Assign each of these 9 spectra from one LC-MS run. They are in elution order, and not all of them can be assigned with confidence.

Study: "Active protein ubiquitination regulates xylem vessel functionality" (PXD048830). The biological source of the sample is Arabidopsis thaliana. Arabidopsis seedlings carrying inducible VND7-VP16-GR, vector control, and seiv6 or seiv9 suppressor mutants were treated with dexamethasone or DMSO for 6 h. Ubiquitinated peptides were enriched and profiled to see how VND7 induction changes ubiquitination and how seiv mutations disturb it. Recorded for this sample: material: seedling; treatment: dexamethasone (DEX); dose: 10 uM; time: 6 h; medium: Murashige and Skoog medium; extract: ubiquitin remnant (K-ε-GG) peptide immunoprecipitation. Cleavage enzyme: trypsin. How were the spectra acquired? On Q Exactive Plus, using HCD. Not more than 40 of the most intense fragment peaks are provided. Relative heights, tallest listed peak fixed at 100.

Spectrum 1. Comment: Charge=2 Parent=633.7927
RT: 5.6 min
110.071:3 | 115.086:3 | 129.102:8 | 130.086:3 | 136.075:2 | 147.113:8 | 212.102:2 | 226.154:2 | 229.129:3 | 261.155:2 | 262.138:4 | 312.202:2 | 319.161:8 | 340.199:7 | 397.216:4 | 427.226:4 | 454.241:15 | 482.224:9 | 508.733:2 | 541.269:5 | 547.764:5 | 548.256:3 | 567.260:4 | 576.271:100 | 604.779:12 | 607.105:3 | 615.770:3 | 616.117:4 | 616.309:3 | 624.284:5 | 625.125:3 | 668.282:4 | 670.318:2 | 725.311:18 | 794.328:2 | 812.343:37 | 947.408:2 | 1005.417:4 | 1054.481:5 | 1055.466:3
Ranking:
1. GGPK[GG]SGGEYGDK via the M+1 peak, probability 0.99
Precursor neutral mass: 1265.571 Da (M+1 peak); Order not fixed by the main ion series: G7-E8
Labelled peaks: 147.113 [y1+], 262.138 [y2+], 319.161 [y3+], 482.224 [y4+], 668.282 [y6+], 725.311 [y7+], 812.343 [y8+], 1054.481 [y9+], 576.271 [y10++], 604.779 [y11++], 212.102 [b3+], 454.241 [b4+], 541.269 [b5+], 947.408 [b9+], 129.102 [y1-H2O+], 130.086 [y1-NH3+], 794.328 [y8-H2O+], 567.260 [y10-H2O++], 624.284 [prec-H2O++], 312.202 [internal-PK[GG]-CO], 340.199 [internal-PK[GG]], 397.216 [internal-GPK[GG]], 427.226 [internal-PK[GG]S], 670.318 [internal-PK[GG]SGGE], 136.075 [imm Y]

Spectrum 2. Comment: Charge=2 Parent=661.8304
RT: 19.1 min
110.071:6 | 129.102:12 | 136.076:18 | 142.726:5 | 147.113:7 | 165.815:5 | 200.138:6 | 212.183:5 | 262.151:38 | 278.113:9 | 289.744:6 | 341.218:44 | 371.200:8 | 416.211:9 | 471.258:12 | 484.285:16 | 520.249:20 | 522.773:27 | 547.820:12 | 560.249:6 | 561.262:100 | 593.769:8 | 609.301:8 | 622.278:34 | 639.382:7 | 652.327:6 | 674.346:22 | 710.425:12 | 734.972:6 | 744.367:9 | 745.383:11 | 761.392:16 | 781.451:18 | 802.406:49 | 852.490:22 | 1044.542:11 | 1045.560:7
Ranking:
1. YNK[GG]GAIPSDSR via the M+1 peak, probability 0.99
Precursor neutral mass: 1321.646 Da (M+1 peak); Order not fixed by the main ion series: Y1-N2, P7-D9, S10-R11
Labelled peaks: 262.151 [y2+], 561.262 [y5+], 674.346 [y6+], 745.383 [y7+], 802.406 [y8+], 1044.542 [y9+], 522.773 [y9++], 278.113 [b2+], 520.249 [b3+], 761.392 [b6+], 560.249 [b4-NH3+], 744.367 [b6-NH3+], 652.327 [prec-H2O++], 371.200 [internal-K[GG]GA], 484.285 [internal-K[GG]GAI], 136.076 [imm Y]

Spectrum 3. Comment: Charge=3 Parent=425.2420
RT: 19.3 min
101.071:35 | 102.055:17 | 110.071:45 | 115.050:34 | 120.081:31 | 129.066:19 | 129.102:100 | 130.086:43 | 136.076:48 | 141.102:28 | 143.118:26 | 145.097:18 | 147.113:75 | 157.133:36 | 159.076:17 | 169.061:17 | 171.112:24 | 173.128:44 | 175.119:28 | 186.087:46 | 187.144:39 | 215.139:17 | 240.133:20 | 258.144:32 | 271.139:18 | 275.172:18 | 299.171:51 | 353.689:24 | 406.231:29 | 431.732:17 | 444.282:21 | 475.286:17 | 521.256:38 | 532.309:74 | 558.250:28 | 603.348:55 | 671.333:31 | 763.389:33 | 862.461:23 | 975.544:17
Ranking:
1. IGQLVK[GG]DTSAK, probability 0.99
Precursor error: +0.3 ppm; Precursor neutral mass: 1272.704 Da; Order not fixed by the main ion series: I1-G2, T8-A10
Labelled peaks: 147.113 [y1+], 406.231 [y4+], 521.256 [y5+], 763.389 [y6+], 862.461 [y7+], 431.732 [y7++], 975.544 [y8+], 171.112 [b2+], 299.171 [b3+], 129.102 [y1-H2O+], 130.086 [y1-NH3+], 143.118 [a2+], 101.071 [imm Q]

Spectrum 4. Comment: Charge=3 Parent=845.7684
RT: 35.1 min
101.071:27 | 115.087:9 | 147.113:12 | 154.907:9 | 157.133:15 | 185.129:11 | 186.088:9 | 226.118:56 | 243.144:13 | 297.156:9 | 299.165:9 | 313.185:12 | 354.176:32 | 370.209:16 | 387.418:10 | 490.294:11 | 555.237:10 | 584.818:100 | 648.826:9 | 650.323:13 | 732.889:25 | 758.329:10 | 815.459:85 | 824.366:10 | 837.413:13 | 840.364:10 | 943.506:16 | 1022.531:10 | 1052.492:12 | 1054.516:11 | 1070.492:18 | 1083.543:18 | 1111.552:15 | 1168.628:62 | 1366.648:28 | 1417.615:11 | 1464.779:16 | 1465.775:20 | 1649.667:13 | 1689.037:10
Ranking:
1. LAQGPGGGETTTPAGAPQQPEVTK[GG]K via the M+1 peak, probability 0.90
Precursor neutral mass: 2534.283 Da (M+1 peak); Order not fixed by the main ion series: L1-A2, P5-T12, P13-A16, P17-Q18, P20-V22, T23-K24
Labelled peaks: 147.113 [y1+], 490.294 [y3+], 815.459 [y6+], 943.506 [y7+], 1168.628 [y9+], 584.818 [y9++], 1464.779 [y13+], 732.889 [y13++], 1111.552 [y22++], 185.129 [b2+], 313.185 [b3+], 370.209 [b4+], 1070.492 [b12+], 1366.648 [b16+], 1052.492 [b12-H2O+], 157.133 [a2+], 186.088 [internal-QG], 226.118 [internal-PQ], 297.156 [internal-APQ], 354.176 [internal-PQQ], 101.071 [imm Q], 1465.775 [y13+ iso1]

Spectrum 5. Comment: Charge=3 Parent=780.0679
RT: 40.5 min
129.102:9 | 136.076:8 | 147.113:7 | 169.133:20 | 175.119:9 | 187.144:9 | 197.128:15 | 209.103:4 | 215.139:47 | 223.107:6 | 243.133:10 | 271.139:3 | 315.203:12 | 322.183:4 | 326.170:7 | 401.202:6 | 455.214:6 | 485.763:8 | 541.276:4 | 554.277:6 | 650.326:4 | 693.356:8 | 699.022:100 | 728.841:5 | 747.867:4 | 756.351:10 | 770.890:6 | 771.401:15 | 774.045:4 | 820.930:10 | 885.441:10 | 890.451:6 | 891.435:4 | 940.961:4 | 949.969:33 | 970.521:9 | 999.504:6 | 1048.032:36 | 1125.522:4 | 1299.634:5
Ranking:
1. EIPVEEVK[GG]AEEPAKTEEPAK via the M+1 peak, probability 0.99
Precursor neutral mass: 2337.182 Da (M+1 peak); Order not fixed by the main ion series: E1-I2, A9-E11, P12-E17, P18-A19
Labelled peaks: 147.113 [y1+], 315.203 [y3+], 970.521 [y9+], 485.763 [y9++], 1299.634 [y12+], 650.326 [y12++], 771.401 [y13++], 820.930 [y14++], 885.441 [y15++], 949.969 [y16++], 999.504 [y17++], 1048.032 [y18++], 699.022 [y18+++], 243.133 [b2+], 129.102 [y1-H2O+], 541.276 [y10-H2O++], 940.961 [y16-H2O++], 215.139 [a2+], 169.133 [internal-PV-CO], 197.128 [internal-PV], 326.170 [internal-PVE], 455.214 [internal-PVEE], 554.277 [internal-PVEEV]

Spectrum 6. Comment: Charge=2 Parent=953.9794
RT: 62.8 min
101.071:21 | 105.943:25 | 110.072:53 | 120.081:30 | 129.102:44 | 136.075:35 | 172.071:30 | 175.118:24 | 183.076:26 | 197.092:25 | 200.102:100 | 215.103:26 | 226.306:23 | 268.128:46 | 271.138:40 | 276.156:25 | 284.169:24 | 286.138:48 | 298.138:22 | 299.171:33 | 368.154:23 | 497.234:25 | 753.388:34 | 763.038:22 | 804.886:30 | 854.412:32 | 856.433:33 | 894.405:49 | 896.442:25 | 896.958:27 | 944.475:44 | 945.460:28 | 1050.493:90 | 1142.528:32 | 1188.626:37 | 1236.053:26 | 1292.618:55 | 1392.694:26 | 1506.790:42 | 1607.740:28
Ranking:
1. AQVSEVK[GG]GVMMENIEK via the M+1 peak, probability 0.90
Precursor neutral mass: 1905.944 Da (M+1 peak); Order not fixed by the main ion series: A1-Q2, S4-V6, M10-I14, E15-K16
Labelled peaks: 276.156 [y2+], 894.405 [y7+], 497.234 [y8++], 1050.493 [y9+], 1292.618 [y10+], 200.102 [b2+], 299.171 [b3+], 129.102 [y1-H2O+], 183.076 [b2-NH3+], 896.442 [b8-NH3+], 944.475 [prec-H2O++], 101.071 [imm Q]

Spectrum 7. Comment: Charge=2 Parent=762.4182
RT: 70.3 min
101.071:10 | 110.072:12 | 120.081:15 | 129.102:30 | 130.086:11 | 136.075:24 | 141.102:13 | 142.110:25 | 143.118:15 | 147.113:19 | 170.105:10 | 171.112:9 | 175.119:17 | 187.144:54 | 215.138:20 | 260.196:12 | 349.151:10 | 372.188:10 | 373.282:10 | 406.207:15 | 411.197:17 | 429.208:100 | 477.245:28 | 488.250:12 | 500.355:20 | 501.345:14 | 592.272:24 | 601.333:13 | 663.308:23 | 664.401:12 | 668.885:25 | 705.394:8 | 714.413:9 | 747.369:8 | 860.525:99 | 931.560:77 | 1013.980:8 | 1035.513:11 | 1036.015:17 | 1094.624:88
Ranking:
1. DAK[GG]YAPVYQLLK via the M+1 peak, probability 0.99
Precursor neutral mass: 1522.822 Da (M+1 peak); Order not fixed by the main ion series: D1-A2, P6-V7, Y8-Q9
Labelled peaks: 147.113 [y1+], 260.196 [y2+], 373.282 [y3+], 664.401 [y5+], 860.525 [y7+], 931.560 [y8+], 1094.624 [y9+], 668.885 [y10++], 429.208 [b3+], 592.272 [b4+], 663.308 [b5+], 129.102 [y1-H2O+], 130.086 [y1-NH3+], 411.197 [b3-H2O+], 406.207 [internal-K[GG]Y], 477.245 [internal-AK[GG]Y], 488.250 [internal-PVYQ], 601.333 [internal-PVYQL], 714.413 [internal-PVYQLL], 101.071 [imm Q], 136.075 [imm Y]

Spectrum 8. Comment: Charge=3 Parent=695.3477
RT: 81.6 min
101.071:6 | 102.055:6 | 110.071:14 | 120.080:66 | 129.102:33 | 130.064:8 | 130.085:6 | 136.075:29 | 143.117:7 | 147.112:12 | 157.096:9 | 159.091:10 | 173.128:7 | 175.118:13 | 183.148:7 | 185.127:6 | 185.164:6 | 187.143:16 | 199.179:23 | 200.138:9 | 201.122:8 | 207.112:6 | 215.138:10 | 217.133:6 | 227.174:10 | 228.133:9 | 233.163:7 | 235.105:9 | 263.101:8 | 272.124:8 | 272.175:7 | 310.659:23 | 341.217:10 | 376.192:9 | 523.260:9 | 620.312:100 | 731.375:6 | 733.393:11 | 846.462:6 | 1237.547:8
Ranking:
1. GVDFK[GG]GQDFELLPFGSGR via the M+1 peak, probability 0.90
Precursor neutral mass: 2083.021 Da (M+1 peak); Order not fixed by the main ion series: G1-V2, F4-E10, G15-G17
Labelled peaks: 175.118 [y1+], 376.192 [y4+], 523.260 [y5+], 620.312 [y6+], 310.659 [y6++], 733.393 [y7+], 157.096 [b2+], 272.124 [b3+], 1237.547 [b10+], 129.102 [a2+], 199.179 [internal-LL-CO], 227.174 [internal-LL], 235.105 [internal-DF-CO], 263.101 [internal-DF], 101.071 [imm Q], 102.055 [imm E], 120.080 [imm F]

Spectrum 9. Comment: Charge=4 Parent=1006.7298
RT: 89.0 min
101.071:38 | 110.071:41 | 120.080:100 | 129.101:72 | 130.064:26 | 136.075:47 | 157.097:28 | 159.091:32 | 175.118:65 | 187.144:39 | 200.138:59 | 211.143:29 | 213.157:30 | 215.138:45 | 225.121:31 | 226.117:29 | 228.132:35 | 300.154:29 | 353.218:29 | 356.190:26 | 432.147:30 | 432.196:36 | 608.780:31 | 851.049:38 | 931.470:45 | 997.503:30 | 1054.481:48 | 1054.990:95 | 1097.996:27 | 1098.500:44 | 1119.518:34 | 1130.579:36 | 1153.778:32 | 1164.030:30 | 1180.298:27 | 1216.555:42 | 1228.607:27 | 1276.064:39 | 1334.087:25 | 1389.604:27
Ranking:
1. TMAEK[GG]LGTALVQDPQMSPFLDAFSNPETAEHFTER via the M+1 peak, probability 0.60
2. none of these, probability 0.40
Precursor neutral mass: 4022.890 Da (M+1 peak)
Labelled peaks: 175.118 [y1+], 1216.555 [y10+], 608.780 [y10++], 1054.481 [y18++], 1097.996 [y19++], 1276.064 [y22++], 851.049 [y22+++], 1130.579 [b10+], 300.154 [internal-LDA], 101.071 [imm Q], 110.071 [imm H], 120.080 [imm F], 1054.990 [y18++ iso1], 1098.500 [y19++ iso1]